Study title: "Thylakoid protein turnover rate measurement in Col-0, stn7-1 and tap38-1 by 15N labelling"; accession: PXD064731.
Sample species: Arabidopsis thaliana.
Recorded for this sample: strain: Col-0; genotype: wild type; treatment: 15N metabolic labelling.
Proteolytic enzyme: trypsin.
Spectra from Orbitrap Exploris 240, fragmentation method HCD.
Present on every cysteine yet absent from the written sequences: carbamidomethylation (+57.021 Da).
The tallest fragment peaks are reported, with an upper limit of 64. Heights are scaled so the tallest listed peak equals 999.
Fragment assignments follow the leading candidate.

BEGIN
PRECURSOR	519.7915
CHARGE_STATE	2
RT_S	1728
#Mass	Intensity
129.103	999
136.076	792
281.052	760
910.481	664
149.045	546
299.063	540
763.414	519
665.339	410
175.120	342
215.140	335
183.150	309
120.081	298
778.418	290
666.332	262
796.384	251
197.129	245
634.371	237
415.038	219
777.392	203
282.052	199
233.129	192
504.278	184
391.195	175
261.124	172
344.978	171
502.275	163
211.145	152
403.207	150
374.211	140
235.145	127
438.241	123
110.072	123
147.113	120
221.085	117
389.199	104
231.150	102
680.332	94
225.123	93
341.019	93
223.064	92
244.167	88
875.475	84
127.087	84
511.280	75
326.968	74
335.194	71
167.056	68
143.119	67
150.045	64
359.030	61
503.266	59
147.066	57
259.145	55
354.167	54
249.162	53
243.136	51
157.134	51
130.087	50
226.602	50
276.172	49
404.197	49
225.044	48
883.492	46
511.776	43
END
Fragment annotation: 175.120 y1, 634.371 y5, 763.414 y6, 910.481 y7, 276.172 b2, 259.145 b2-NH3, 511.280 parent-NH3^2, 120.081 F immonium
Rank 1: KFELFQAR
Confidence: firm
Close rivals: n/a
Calculated mass: 1037.5658 Da
Mass error: +2.5 ppm
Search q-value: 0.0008
Neutral mass: 1037.568 Da
Stretches of unproven order: L4-A7